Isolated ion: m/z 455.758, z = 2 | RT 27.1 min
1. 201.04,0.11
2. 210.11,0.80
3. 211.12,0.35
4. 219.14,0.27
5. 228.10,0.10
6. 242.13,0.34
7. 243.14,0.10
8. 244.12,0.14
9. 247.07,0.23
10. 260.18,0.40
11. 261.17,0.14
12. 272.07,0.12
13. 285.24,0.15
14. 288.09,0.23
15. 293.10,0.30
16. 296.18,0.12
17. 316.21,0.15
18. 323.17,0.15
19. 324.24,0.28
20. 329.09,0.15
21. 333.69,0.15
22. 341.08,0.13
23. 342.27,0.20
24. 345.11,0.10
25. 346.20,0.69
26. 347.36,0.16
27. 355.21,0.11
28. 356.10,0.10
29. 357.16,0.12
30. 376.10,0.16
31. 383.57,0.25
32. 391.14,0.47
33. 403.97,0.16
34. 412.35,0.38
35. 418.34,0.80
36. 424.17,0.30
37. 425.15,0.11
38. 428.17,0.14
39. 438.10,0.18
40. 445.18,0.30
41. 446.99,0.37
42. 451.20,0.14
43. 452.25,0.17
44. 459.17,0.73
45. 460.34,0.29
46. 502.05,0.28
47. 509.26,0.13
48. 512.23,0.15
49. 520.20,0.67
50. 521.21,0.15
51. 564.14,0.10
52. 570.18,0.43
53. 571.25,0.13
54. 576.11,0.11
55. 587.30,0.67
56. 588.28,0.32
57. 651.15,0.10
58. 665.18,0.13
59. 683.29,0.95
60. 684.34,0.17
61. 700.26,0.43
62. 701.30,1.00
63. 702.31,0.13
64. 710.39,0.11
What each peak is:
346.20,y3
459.17,y4
587.30,y5
700.26,y6
324.24,b3
452.25,b4
296.18,a3
446.99,prec-H2O++
460.34,y4 isotope
588.28,y5 isotope
Peptide call: [Gln->pyro-Glu]-QVIQLGNR
Estimated probability: 0.95
Modified residues: cyclisation to pyroglutamate on the N-terminus; Bond coverage: 4 of 7; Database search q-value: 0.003; Source protein: Antilisterial bacteriocin subtilosin biosynthesis protein AlbA (albA, P71011); Protein's organism: Bacillus subtilis; Neutral mass: 909.501 Da; Order not shown by the fragments: Q1-V2, G6-R8

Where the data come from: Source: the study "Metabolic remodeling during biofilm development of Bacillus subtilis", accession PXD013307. The material is from Bacillus subtilis subsp. subtilis NCIB 3610 = ATCC 6051 = DSM 10. Sample details: strain: NCIB 3610; material: pellicle biofilm cells; time: 28 h. The proteins underwent trypsin digestion. Method used for fragmentation: HCD. The fragment scans are low resolution (about ±0.5 m/z).